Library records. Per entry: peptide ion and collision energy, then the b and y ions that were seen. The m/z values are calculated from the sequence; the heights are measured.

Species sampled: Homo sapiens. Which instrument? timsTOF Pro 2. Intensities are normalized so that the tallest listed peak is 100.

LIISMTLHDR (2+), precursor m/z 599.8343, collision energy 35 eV
290.146 / 29 y2; 340.259 / 33 b3; 427.205 / 43 y3; 540.289 / 93 y4; 641.337 / 69 y5; 772.377 / 69 y6;
859.409 / 100 y7; 972.493 / 62 y8

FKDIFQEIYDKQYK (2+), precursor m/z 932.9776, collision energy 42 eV
391.198 / 24 b3; 566.330 / 27 y4; 681.357 / 27 y5; 844.420 / 32 y6; 908.451 / 54 b7; 1214.605 / 85 y9;
1427.721 / 100 b11

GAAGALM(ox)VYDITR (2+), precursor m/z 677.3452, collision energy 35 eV
257.124 / 13 b4; 389.251 / 13 y3; 504.278 / 59 y4; 588.281 / 42 b7; 667.341 / 100 y5; 766.409 / 38 y6;
913.445 / 58 y7; 1026.529 / 59 y8; 1154.587 / 25 y10

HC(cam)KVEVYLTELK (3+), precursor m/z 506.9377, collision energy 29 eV
260.197 / 100 y2; 327.655 / 92 b5^2+; 389.239 / 68 y3; 490.287 / 60 y4; 565.787 / 87 b9^2+; 603.371 / 49 y5;
654.303 / 96 b5; 753.371 / 42 b6; 766.435 / 81 y6; 865.503 / 19 y7; 916.435 / 19 b7; 1029.519 / 55 b8;
1372.693 / 21 b11

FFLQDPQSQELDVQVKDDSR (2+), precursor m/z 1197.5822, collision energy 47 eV
492.205 / 100 y4; 620.300 / 38 y5; 651.314 / 16 b5; 847.427 / 77 y7; 1174.606 / 53 y10; 1431.707 / 78 y12;
1518.740 / 75 y13

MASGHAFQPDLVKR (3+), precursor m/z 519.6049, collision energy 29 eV
258.187 / 49 y4^2+; 303.214 / 9 y2; 364.227 / 61 y6^2+; 402.282 / 21 y3; 484.197 / 39 b5; 515.366 / 30 y4;
537.309 / 35 y9^2+; 555.234 / 24 b6; 605.838 / 49 y10^2+; 630.393 / 100 y5; 677.865 / 21 y12^2+; 713.383 / 50 y13^2+;
727.446 / 9 y6; 830.361 / 44 b8; 855.505 / 9 y7; 1002.573 / 45 y8; 1042.441 / 10 b10; 1073.610 / 44 y9

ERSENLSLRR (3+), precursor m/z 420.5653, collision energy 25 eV
308.638 / 77 b5^2+; 408.696 / 63 b7^2+; 444.257 / 59 y7^2+; 487.773 / 31 y8^2+; 502.226 / 33 b4; 531.336 / 17 y4;
543.289 / 68 b9^2+; 616.269 / 100 b5; 816.385 / 28 b7

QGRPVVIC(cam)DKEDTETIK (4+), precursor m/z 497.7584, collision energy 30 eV
342.188 / 79 b3; 361.245 / 61 y3; 455.750 / 48 b8^2+; 482.253 / 44 y8^2+; 490.287 / 73 y4; 538.310 / 66 b5;
539.767 / 15 y9^2+; 577.311 / 49 b10^2+; 591.335 / 35 y5; 619.782 / 90 y10^2+; 637.378 / 31 b6; 676.324 / 54 y11^2+;
699.346 / 56 b12^2+; 706.362 / 36 y6; 835.404 / 100 y7; 963.499 / 12 y8; 1025.520 / 41 b9; 1078.526 / 49 y9;
1153.615 / 12 b10; 1238.557 / 12 y10

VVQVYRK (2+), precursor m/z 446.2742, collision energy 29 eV
303.214 / 27 y2; 466.277 / 100 y3; 565.346 / 11 y4; 589.334 / 15 b5; 693.404 / 56 y5; 792.473 / 27 y6

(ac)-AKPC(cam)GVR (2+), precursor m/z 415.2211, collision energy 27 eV
331.209 / 10 y3; 491.239 / 18 y4; 556.255 / 3 b5; 588.292 / 100 y5; 655.323 / 7 b6; 716.387 / 3 y6